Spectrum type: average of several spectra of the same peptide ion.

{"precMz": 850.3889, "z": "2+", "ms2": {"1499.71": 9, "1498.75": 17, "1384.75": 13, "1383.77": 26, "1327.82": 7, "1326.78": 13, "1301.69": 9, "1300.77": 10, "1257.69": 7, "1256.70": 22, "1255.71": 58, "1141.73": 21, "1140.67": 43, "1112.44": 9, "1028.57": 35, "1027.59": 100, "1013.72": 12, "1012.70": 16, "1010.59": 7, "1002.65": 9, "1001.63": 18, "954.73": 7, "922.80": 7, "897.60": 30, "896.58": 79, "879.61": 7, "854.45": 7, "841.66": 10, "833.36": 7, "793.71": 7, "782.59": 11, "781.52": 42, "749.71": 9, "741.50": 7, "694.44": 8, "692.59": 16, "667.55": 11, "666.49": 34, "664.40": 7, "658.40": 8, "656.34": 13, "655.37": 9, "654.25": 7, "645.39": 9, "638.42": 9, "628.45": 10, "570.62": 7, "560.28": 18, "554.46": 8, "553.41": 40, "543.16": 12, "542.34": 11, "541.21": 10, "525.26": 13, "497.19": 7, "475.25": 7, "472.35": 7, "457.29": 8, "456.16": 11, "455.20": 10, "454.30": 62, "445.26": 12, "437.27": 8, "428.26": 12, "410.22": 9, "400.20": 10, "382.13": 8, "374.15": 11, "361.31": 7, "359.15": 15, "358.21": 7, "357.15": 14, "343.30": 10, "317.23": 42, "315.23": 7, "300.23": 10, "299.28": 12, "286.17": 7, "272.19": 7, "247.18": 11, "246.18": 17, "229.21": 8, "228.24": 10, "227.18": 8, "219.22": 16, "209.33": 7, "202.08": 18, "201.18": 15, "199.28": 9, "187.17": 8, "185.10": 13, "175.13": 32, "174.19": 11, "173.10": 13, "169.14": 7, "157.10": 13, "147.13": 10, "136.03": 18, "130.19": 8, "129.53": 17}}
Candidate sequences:
- NSDGADLMDDIVHAAR, 99%
Mods: none
Elemental formula: C68H110N22O27S
Matched intensity: 67%
Bonds covered: 14 of 15
Protein match: FACT complex subunit SPT16 (SPT16, Q8H6B1)
Position in protein: 121-136
Taxon: Zea mays
Order taken from the database: H13-A14
Identified fragments: 157.10 y1-H2O, 175.13 y1, 185.10 b2-NH3, 202.08 b2, 228.24 y2-H2O, 246.18 y2, 299.28 y3-H2O, 317.23 y3 or b3, 357.15 b4-NH3, 374.15 b4, 428.26 b5-NH3, 437.27 y4-NH3, 445.26 b5, 454.30 y4, 455.20 y4 13C, 542.34 b6-H2O, 543.16 b6-NH3, 553.41 y5, 554.46 y5 13C, 560.28 b6, 628.45 y11++, 645.39 a7, 655.37 b7-H2O, 656.34 b7-NH3, 666.49 y6, 667.55 y6 13C, 692.59 y13++ or b13++, 781.52 y7, 782.59 y7 13C, 793.71 y15++, 841.66 prec-H2O++, 879.61 y8-NH3, 896.58 y8, 897.60 y8 13C, 1010.59 y9-NH3, 1027.59 y9, 1028.57 y9 13C, 1140.67 y10, 1141.73 y10 13C, 1255.71 y11, 1256.70 y11 13C, 1326.78 y12, 1327.82 y12 13C, 1383.77 y13, 1384.75 y13 13C, 1498.75 y14, 1499.71 y14 13C

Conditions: The sample was sourced from Zea mays. Peptide fragmentation: HCD. Fragment masses are of low resolution, good to about 0.5 m/z.